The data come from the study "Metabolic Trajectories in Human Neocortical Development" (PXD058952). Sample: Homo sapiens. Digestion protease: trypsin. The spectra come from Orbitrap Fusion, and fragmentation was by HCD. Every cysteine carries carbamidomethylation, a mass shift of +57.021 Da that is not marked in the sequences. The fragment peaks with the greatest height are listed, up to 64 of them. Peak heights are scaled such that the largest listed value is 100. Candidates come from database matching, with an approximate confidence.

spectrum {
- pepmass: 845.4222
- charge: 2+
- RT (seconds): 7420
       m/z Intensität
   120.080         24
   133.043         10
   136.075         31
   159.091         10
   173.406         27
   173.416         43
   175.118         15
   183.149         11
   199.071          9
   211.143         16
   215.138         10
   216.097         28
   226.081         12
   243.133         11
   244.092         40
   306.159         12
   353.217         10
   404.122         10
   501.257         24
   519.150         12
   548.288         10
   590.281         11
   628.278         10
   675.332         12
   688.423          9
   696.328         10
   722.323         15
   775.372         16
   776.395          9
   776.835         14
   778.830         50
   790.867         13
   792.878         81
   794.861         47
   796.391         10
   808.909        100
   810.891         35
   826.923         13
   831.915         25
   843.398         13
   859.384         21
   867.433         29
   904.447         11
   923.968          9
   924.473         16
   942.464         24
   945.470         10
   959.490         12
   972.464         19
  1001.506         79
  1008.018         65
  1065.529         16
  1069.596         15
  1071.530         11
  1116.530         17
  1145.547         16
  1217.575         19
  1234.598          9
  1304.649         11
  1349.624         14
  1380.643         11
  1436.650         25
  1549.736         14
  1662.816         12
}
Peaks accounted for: Y immonium at 136.075, y1 at 175.118, y2 at 306.159, y8^2 at 501.257, y4 at 548.288, y6 at 776.395, y7 at 904.447, y8 at 1001.506, y9 at 1116.530, y10 at 1217.575, y11 at 1380.643
Call: VPLYTDPQEVLEMR
Confidence in the match: 0.90
Modified residues: none | Formula: C75H120N18O24S | Calculated mass: 1688.8444 Da | Error: -8.6 ppm | Share of listed intensity explained: 17% | Protein: Beta-adducin (ADD2, P35612) | Location: 486-499 | Order taken from the database: V1-L3, E9-V10, L11-E12